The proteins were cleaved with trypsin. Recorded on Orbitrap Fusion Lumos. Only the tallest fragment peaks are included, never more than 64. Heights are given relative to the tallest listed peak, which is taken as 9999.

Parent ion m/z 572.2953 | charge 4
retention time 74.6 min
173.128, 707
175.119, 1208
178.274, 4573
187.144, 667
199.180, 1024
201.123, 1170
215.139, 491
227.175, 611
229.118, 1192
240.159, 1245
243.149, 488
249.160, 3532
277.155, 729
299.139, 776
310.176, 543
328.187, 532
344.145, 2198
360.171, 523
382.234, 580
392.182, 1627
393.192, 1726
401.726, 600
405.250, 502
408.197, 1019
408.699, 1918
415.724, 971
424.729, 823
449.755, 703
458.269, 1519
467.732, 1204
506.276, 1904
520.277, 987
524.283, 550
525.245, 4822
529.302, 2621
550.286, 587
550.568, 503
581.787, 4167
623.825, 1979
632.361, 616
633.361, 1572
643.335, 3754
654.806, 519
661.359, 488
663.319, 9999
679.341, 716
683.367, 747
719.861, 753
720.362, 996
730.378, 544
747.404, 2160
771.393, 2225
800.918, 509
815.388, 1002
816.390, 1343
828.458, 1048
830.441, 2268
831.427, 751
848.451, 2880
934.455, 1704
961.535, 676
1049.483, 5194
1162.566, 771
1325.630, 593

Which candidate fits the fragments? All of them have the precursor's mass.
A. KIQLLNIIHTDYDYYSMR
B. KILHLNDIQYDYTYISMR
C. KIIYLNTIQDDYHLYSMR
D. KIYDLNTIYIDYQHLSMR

D

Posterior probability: 0.99
What each peak is: 663.319 -> y10 2+; 1049.483 -> y8; 525.245 -> y8 2+; 581.787 -> y9 2+; 643.335 -> y5; 249.160 -> IY-CO internal; 848.451 -> b7; 830.441 -> b7-H2O; 771.393 -> y6; 747.404 -> b6; 506.276 -> y4; 393.192 -> y3; 934.455 -> y7; 392.182 -> IYD internal; 633.361 -> b5; 175.119 -> y1; 467.732 -> y7 2+; 229.118 -> DL internal; 201.123 -> LS internal; 720.362 -> y11 2+ iso1; 520.277 -> b4; 415.724 -> b7-H2O 2+; 424.729 -> b7 2+; 1162.566 -> y9; 719.861 -> y11 2+; 831.427 -> b7-NH3; 277.155 -> IY internal; 173.128 -> LS-CO internal; 961.535 -> b8; 187.144 -> TI-CO internal; 1325.630 -> y10; 730.378 -> b6-NH3; 654.806 -> y10-NH3 2+; 405.250 -> b3; 215.139 -> TI internal